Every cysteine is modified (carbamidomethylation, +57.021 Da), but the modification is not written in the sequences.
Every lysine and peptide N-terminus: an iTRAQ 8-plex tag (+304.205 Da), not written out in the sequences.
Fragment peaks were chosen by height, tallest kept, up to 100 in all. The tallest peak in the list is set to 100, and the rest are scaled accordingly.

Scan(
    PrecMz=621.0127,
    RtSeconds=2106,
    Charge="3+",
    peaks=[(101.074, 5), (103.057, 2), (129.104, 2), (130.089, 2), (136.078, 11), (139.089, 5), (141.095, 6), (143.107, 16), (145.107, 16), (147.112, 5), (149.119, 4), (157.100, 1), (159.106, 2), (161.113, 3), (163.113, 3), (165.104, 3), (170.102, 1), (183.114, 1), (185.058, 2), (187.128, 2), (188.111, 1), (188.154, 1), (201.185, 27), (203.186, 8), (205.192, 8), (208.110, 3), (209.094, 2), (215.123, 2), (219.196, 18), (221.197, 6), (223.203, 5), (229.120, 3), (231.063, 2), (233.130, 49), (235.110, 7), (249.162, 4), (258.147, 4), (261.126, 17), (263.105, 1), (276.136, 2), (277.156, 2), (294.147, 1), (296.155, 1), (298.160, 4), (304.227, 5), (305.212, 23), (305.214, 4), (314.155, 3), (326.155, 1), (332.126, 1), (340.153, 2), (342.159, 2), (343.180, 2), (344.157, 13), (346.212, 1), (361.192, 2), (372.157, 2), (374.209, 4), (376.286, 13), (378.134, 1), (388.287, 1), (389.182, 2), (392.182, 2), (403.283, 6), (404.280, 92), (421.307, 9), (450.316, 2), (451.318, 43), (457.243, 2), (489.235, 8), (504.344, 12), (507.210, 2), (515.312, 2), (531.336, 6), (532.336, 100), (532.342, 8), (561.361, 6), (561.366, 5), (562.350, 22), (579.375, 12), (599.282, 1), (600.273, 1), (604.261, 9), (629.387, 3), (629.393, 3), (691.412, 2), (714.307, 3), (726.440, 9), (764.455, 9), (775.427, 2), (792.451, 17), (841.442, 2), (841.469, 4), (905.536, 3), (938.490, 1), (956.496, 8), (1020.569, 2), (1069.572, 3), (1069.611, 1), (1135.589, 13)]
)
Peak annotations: 451.32 [y1 +K]; 579.38 [y2 +Q]; 726.44 [y3 +F]; 841.47 [y4 +D]; 956.50 [y5 +D]; 1069.57 [y6 +L]; 404.28 [b1 +V]; 532.34 [b2 +Q]; 629.39 [b3 +P]; 792.45 [b4 +Y]; 905.54 [b5 +L]; 1020.57 [b6 +D]; 1135.59 [b7 +D]; 561.37 [y2-H2O]; 562.35 [y2-NH3]; 938.49 [y5-H2O]; 515.31 [b2-NH3]; 775.43 [b4-NH3]; 376.29 [a1]; 504.34 [a2]; 764.46 [a4]; 374.21 [int(PYL)]; 389.18 [int(QPY)]; 392.18 [int(YLD)]; 489.24 [int(PYLD)]; 507.21 [int(YLDD)]; 604.26 [int(PYLDD)]; 136.08 [immonium Y]; 305.21 [intact tag]
Interpretation: VQPYLDDFQK (confident)
Formula: C72[13C]14H133N19[15N]2O24
Theoretical neutral mass: 1860.0243 Da
Mass error: -4.3 ppm
Share of listed intensity explained: 43%
Precursor neutral mass: 1860.016 Da
Order not shown by the fragments: none

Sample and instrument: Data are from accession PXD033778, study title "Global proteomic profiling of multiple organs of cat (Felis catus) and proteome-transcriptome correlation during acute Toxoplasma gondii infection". This one is from Felis catus. Experimental condition: time: 7 days post-infection. The digesting enzyme was trypsin. Instrument = TripleTOF 5600.